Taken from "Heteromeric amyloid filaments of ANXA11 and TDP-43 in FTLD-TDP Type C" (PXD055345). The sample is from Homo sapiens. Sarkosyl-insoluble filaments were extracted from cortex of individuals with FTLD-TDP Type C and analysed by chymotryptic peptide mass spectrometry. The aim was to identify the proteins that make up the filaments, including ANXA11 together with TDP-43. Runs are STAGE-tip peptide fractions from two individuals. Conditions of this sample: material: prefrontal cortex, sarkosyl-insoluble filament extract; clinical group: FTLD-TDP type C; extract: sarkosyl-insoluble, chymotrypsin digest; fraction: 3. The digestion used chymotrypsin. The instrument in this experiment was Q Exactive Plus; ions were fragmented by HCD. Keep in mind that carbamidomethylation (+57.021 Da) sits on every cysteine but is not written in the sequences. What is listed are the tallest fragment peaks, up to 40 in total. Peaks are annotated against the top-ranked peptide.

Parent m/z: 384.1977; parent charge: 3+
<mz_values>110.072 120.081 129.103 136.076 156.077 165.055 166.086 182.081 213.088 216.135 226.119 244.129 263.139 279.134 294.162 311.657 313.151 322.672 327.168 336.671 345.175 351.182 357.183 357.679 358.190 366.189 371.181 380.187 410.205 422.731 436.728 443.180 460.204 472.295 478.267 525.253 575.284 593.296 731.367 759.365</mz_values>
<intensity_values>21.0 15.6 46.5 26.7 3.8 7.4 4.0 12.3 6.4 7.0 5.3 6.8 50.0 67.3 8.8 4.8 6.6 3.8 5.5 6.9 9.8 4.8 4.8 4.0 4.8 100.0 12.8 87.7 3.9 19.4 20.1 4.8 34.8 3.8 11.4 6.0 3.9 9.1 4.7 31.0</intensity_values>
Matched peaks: 182.08 is y1 +Y, 279.13 is y2 +P, 357.18 is y6++, 525.25 is b5, 311.66 is b6++ +P, 759.37 is b7 +H, 380.19 is b7++, 436.73 is b8++ +I, 371.18 is b7-H2O++, 731.37 is a7, 110.07 is immonium H, 136.08 is immonium Y
Interpretation: SGHRSPHIPY
Match confidence: 0.99
Not ruled out: none
Calculated mass: 1149.5679 Da | Bond coverage: 6 of 9 | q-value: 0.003 | Neutral mass: 1149.571 Da